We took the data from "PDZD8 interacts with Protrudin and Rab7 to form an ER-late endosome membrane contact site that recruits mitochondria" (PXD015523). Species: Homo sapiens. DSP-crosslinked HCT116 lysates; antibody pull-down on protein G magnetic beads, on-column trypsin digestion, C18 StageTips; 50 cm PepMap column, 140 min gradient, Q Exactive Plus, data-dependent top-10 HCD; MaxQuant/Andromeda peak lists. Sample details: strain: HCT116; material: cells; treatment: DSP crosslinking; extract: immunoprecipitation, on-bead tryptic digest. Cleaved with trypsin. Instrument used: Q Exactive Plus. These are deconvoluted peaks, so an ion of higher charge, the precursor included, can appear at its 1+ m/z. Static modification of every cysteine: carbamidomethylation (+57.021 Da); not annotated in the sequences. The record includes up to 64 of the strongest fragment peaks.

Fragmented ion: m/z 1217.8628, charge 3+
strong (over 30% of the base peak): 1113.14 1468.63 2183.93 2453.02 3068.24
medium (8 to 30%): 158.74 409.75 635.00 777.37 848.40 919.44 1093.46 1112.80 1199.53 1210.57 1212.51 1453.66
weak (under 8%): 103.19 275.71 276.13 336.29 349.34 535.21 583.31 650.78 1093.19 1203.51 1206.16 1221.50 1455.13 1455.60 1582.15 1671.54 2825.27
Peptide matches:
1. LSDPAVCGDRQPGDPSSGSAEDGADSGFAAADDTLSR | highly likely, 90%
Mods: only the fixed ones | Molecular formula: C146H227N45O63S | Calculated monoisotopic mass: 3650.5663 Da | Explained intensity: 58% | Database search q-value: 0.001 | Source protein: Syntaphilin (SNPH, O15079) | Residues: 218-254 | Organism: Homo sapiens | Neutral mass: 3650.567 Da
Interpreted peaks: b6 at 583.31 | y7 at 777.37 | y8 at 848.40 | y9 at 919.44 | b11 at 1199.53 | y12 at 1210.57 | b25-H2O(2+) at 1212.51 | b25(2+) at 1221.50 | y15 at 1453.66 | y30(2+) at 1455.13 | b14 at 1468.63 | y23 at 2183.93 | y26 at 2453.02